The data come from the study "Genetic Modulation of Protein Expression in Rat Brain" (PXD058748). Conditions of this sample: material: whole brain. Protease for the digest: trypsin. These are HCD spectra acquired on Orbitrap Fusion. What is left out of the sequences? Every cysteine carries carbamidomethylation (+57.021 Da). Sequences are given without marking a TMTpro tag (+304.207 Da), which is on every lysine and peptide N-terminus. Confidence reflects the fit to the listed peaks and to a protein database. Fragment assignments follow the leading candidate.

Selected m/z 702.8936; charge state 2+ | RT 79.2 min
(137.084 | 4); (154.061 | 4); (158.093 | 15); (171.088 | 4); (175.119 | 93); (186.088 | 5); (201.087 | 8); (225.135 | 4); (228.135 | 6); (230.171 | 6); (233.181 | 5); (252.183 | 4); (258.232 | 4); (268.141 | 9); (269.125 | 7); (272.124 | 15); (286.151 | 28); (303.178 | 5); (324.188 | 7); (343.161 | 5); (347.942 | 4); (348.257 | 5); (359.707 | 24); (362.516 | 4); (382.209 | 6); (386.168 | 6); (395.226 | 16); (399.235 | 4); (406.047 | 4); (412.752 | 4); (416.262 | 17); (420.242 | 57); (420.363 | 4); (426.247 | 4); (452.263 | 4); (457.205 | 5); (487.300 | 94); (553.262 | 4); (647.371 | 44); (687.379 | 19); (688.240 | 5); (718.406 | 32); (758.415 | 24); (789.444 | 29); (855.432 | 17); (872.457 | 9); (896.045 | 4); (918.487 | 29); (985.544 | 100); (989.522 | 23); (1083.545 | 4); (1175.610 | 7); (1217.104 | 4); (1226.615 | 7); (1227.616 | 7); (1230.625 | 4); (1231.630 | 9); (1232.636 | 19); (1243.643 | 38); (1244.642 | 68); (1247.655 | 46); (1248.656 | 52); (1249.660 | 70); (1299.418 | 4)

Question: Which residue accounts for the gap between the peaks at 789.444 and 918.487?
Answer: Gap 129.043: glutamate (E), residue mass 129.043.

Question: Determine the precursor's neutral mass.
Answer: It is 1403.773 Da, since (m/z − 1.00728) × 2 gives that value.

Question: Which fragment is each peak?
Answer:
158.093: y1-NH3
175.119: y1
186.088: internal-NA
201.087: internal-AE
228.135: internal-LN
272.124: internal-AAE
286.151: y2-NH3
303.178: y2
343.161: internal-AAEA
386.168: internal-NAAE
399.235: y3-NH3
416.262: y3
420.242: b1
487.300: y4
647.371: b3
687.379: y6
718.406: b4
758.415: y7
789.444: b5
855.432: y8-NH3
872.457: y8
918.487: b6
985.544: y9
989.522: b7

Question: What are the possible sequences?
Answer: DLNAAEALQR
Reliability: 99%
Not ruled out: none found

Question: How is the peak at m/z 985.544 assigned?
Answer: The identity of the m/z 985.544 peak is y9: the last 9 residues (LNAAEALQR), charge 1+.

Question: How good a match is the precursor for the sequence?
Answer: By calculation the m/z is 702.8919, which means an error of +2.4 ppm.